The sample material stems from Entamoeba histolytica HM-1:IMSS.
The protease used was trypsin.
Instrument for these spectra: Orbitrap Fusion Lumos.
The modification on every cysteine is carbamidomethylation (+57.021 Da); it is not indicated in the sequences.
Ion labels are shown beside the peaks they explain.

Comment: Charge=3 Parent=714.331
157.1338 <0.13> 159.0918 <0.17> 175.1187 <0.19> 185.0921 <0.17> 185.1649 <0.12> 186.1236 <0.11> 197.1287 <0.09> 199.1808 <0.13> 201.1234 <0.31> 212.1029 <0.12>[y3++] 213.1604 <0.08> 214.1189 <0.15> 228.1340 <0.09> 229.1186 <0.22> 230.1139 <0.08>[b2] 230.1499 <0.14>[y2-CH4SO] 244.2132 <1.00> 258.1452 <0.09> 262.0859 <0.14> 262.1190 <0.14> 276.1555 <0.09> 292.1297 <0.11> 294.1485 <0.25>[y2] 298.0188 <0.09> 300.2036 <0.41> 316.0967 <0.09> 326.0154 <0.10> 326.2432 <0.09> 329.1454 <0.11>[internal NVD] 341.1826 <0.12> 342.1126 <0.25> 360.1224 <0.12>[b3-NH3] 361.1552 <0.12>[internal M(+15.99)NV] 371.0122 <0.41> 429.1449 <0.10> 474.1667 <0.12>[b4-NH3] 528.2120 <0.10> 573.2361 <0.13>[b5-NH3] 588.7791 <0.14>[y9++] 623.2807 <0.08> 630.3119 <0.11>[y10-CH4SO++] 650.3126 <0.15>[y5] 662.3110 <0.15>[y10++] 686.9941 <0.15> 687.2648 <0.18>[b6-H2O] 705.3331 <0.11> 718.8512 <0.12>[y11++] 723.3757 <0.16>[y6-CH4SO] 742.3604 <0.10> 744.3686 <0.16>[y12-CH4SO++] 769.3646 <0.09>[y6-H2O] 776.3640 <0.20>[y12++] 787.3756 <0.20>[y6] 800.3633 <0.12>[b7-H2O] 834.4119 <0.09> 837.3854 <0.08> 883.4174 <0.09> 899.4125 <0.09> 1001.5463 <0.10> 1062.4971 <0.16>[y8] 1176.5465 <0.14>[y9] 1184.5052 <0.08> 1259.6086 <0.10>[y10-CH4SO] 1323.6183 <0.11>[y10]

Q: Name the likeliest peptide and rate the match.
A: QTM(+15.99)NVDIFNFQHNLEM(+15.99)K 99%

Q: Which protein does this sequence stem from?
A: Uncharacterized protein (EHI_070700, C4M5S1), residues 549 to 565.